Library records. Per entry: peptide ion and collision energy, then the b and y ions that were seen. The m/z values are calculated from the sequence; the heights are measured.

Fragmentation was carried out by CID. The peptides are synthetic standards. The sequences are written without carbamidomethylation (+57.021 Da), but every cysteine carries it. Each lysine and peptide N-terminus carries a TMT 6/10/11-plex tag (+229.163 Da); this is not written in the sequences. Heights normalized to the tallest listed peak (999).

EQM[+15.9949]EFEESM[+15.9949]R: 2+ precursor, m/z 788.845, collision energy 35
322.154:20 = y2
359.213:460 = b1
409.186:470 = y3
487.271:300 = b2
538.229:549 = y4
634.307:120 = b3
667.272:80 = y5
763.349:579 = b4
814.340:410 = y6
910.418:320 = b5
943.383:120 = y7
1039.460:989 = b6
1090.418:200 = y8
1168.503:999 = b7
1218.477:150 = y9
1255.535:160 = b8
1402.570:110 = b9

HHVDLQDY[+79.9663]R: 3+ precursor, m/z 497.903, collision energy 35
175.119:70 = y1
252.648:180 = b2^2
302.182:200 = b3^2
331.121:10 = y4^2
359.695:370 = b4^2
367.229:170 = b1
387.663:30 = y5^2
416.237:200 = b5^2
418.149:569 = y2
445.176:20 = y6^2
480.267:340 = b6^2
504.288:160 = b2
533.176:90 = y3
537.780:999 = b7^2
563.240:50 = y8^2
603.356:40 = b3
659.295:40 = b8^2
661.234:50 = y4
718.383:30 = b4
774.318:110 = y5
831.467:10 = b5
889.345:170 = y6
988.414:20 = y7

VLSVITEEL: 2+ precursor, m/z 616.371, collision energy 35
261.145:125 = y2
390.187:62 = y3
442.323:62 = b2
491.235:312 = y4
529.355:31 = b3
604.319:94 = y5
628.423:187 = b4
741.507:999 = b5
842.555:468 = b6
971.597:531 = b7
1100.640:94 = b8

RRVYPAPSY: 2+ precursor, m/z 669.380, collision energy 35
269.113:160 = y2
366.166:999 = y3
386.271:160 = b1
402.756:130 = b4^2
437.203:100 = y4
451.282:190 = b5^2
476.748:20 = y8^2
486.801:829 = b6^2
534.256:330 = y5
535.327:340 = b7^2
542.372:150 = b2
578.843:639 = b8^2
641.441:170 = b3
697.319:340 = y6
796.388:30 = y7
804.504:350 = b4
901.557:30 = b5
952.489:340 = y8
972.594:150 = b6

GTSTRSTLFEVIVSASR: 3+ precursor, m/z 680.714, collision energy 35
287.192:17 = b1
333.188:34 = y3
366.224:68 = y7^2
388.239:34 = b2
410.230:51 = b6^2
420.220:102 = y4
430.745:85 = y8^2
460.754:34 = b7^2
475.271:51 = b3
504.280:34 = y9^2
517.296:85 = b8^2
519.289:186 = y5
560.822:51 = y10^2
576.319:186 = b4
590.830:999 = b9^2
611.346:34 = y11^2
632.373:271 = y6
654.862:119 = y12^2
655.351:762 = b10^2
704.885:576 = b11^2
731.441:288 = y7
732.420:135 = b5
761.427:525 = b12^2
783.436:51 = y14^2
810.962:220 = b13^2
819.452:34 = b6
826.952:119 = y15^2
854.478:220 = b14^2
860.484:542 = y8
877.476:85 = y16^2
889.996:51 = b15^2
920.500:68 = b7
933.512:237 = b16^2
1007.552:169 = y9
1033.584:17 = b8
1120.636:34 = y10
1221.684:34 = y11
1308.716:51 = y12
1309.695:51 = b10
1408.763:17 = b11

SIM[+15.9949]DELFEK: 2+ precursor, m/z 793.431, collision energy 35
317.202:220 = b1
376.276:729 = y1
430.286:230 = b2
447.760:40 = y5^2
505.318:310 = y2
577.322:70 = b3
578.792:80 = y7^2
635.334:20 = y8^2
652.387:370 = y3
692.349:739 = b4
765.471:450 = y4
821.391:190 = b5
894.513:999 = y5
934.475:140 = b6
1009.540:140 = y6
1081.544:70 = b7
1156.576:60 = y7
1210.586:80 = b8
1269.660:10 = y8

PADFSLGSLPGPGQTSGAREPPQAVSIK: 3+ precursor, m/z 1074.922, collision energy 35
376.276:173 = y1
398.260:51 = b2
437.782:20 = y6^2
489.360:61 = y2
513.287:571 = b3
534.834:41 = y8^2
576.392:204 = y3
660.355:102 = b4
675.460:71 = y4
677.406:20 = y10^2
712.925:20 = y11^2
741.435:41 = y12^2
746.497:61 = y5
747.387:153 = b5
784.952:71 = y13^2
835.475:51 = y14^2
860.472:153 = b6
874.556:61 = y6
917.493:122 = b7
928.015:31 = y16^2
971.609:71 = y7
976.542:184 = y17^2
1004.525:316 = b8
1013.531:82 = b19^2
1053.579:999 = y19^2
1068.661:61 = y8
1078.053:61 = b20^2
1110.121:122 = y20^2
1117.609:367 = b9
1126.579:31 = b21^2
1153.637:163 = y21^2
1175.105:20 = b22^2
1182.148:204 = y22^2
1197.704:71 = y9
1214.662:20 = b10
1239.135:224 = b23^2
1271.683:61 = b11
1274.653:122 = b24^2
1282.206:235 = y24^2
1324.188:214 = b25^2
1353.805:41 = y10
1355.740:703 = y25^2
1367.703:153 = b26^2
1413.253:82 = y26^2
1424.842:173 = y11
1425.758:31 = b13
1448.772:41 = y27^2
1481.864:31 = y12
1553.816:20 = b14
1568.896:31 = y13
1654.864:20 = b15
1669.943:31 = y14
1798.917:10 = b17
1855.023:10 = y16
1869.954:10 = b18
1952.076:31 = y17